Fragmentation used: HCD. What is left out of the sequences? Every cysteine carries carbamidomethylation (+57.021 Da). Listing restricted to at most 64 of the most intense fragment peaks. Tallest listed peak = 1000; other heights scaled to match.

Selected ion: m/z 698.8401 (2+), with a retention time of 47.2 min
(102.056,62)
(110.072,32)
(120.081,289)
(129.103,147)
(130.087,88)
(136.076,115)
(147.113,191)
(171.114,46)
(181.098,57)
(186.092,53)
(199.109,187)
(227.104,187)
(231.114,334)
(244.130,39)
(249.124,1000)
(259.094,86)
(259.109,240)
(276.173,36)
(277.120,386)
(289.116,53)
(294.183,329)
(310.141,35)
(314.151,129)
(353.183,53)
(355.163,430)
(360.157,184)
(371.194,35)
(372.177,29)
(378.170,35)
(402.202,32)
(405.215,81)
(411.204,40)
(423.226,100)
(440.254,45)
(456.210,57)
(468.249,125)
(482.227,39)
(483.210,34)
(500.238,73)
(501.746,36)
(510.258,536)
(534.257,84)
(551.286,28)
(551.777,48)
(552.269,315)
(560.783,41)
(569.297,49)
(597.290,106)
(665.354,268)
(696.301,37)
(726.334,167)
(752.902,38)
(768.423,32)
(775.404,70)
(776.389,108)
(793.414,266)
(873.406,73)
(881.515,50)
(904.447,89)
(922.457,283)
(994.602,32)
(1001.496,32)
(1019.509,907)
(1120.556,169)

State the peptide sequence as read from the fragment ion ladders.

For the precursor at m/z 698.8401 in charge state 2+, the neutral mass is 1395.666 Da.

The y ions, taken from the C-terminus, build up from water plus a proton (19.018):
y1 147.113: +128.095 = K
y2 294.183: +147.070 = F
y3 423.226: +129.043 = E
y4 552.269: +129.043 = E
y5 665.354: +113.085 = L/I
y6 793.414: +128.060 = Q
y7 922.457: +129.043 = E
y8 1019.509: +97.052 = P
y9 1120.556: +101.047 = T
The whole peptide (MH+) lies 276.12 above the last y ion, matching a gap that fits E + F (order open)

b ions in order from the N-terminus, measured from a proton (1.007):
b2 277.120: +276.113 = a gap that fits E + F (order open)
b3 378.170: +101.050 = T

Result: [276.113 Da]TPEQLEEFK, incomplete where a mass is shown. Read L as L or I.

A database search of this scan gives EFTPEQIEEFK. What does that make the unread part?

276.113: EF, 276.111 by calculation
The whole peptide comes to 1395.656 Da, against 1395.666 measured.

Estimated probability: 0.99
Fragment ions: 147.113 is y1, 294.183 is y2, 423.226 is y3, 552.269 is y4, 665.354 is y5, 793.414 is y6, 922.457 is y7, 1019.509 is y8, 510.258 is y8^2+, 1120.556 is y9, 560.783 is y9^2+, 277.120 is b2, 378.170 is b3, 129.103 is y1-H2O, 130.087 is y1-NH3, 276.173 is y2-H2O, 405.215 is y3-H2O, 534.257 is y4-H2O, 775.404 is y6-H2O, 776.389 is y6-NH3, 904.447 is y7-H2O, 1001.496 is y8-H2O, 501.746 is y8-NH3^2+, 551.777 is y9-H2O^2+, 259.109 is b2-H2O, 360.157 is b3-H2O, 102.056 is a1, 249.124 is a2, 171.114 is int TP-CO, 181.098 is int TP-H2O, 199.109 is int TP, 227.104 is int PE, 259.094 is int EE, 353.183 is int EQI-H2O, 355.163 is int PEQ, 371.194 is int EQI, 372.177 is int IEE, 456.210 is int TPEQ, 468.249 is int PEQI, 500.238 is int EQIE, 597.290 is int PEQIE, 726.334 is int PEQIEE, 120.081 is imm(F)